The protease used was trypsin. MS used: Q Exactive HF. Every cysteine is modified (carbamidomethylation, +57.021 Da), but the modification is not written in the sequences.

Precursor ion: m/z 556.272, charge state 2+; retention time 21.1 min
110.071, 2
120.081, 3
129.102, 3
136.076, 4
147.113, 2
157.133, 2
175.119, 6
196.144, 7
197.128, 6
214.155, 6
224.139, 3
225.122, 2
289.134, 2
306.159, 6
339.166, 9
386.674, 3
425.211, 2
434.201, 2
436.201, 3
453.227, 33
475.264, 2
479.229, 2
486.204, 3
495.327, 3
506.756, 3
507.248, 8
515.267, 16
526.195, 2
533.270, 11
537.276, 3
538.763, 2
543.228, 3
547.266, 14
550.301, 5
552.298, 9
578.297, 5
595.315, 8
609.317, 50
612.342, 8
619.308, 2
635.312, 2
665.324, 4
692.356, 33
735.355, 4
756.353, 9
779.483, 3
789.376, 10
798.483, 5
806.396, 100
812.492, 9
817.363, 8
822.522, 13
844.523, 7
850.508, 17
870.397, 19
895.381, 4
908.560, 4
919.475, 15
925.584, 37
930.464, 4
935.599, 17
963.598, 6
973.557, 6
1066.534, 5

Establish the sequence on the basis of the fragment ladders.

With a charge of 2+, the precursor at m/z 556.272 amounts to 1110.529 Da as a neutral molecule.

y series, read from the C-terminus, starting from water plus a proton (19.018):
y1 175.119: +156.101 = R
y2 306.159: +131.040 = M
y3 453.227: +147.068 = F
y4 552.298: +99.071 = V
y5 609.317: +57.019 = G
y6 756.353: +147.036 = M(+15.99)
y7 870.397: +114.044 = N
What remains between the final y ion and the whole peptide (MH+)? 241.14 = maybe L/I + Q; order not shown

Result: <gap 241.14>NM[+15.9949]GVFMR, incomplete where a mass is shown.

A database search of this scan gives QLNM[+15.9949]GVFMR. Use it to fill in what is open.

The gap of 241.14 is QL, calculated 241.143.
Peptide mass: 1110.531 Da (calculated).

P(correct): 0.99
Peak annotations: y1 (175.119), y2 (306.159), y3 (453.227), y4 (552.298), y5 (609.317), y6 (756.353), y7 (870.397), b7 (806.396), y2-17 (289.134), y3-17 (436.201), y6-64 (692.356), y8-64 (919.475), b2-18 (224.139), b2-17 (225.122), b3-17 (339.166), b4-17 (486.204), b5-17 (543.228), a2 (214.155), precursor-18^2 (547.266), immonium F (120.081)